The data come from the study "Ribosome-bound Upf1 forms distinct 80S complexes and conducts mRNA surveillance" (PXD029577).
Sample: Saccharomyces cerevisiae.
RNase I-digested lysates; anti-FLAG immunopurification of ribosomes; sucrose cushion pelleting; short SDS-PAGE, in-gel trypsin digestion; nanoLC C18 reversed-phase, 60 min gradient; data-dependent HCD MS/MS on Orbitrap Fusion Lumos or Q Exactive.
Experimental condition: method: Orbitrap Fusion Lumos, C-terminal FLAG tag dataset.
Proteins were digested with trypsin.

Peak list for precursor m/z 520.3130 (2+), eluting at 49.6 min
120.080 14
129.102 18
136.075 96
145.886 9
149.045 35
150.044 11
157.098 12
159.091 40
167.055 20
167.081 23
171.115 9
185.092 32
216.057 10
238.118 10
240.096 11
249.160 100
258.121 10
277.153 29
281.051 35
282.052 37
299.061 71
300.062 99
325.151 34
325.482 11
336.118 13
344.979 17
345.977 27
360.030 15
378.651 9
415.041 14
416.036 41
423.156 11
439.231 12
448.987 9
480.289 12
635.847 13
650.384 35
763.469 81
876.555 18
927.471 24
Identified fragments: imm(F) at 120.08; y1-H2O+ at 129.10; imm(Y) at 136.08; a2+ at 249.16; b2+ at 277.15; y6+ at 650.38; y7+ at 763.47; y8+ at 876.56
Candidate peptides: {"YLLGLSFVK": "almost certain"}
Formula: C52H82N10O12 | Precursor error: +0.1 ppm | Explained intensity: 35% | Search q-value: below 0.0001 | Protein match: Anaphase-promoting complex subunit CDC16 (CDC16, P09798) | Protein positions: 300-308 | Taxon: Saccharomyces cerevisiae | Neutral mass: 1038.611 Da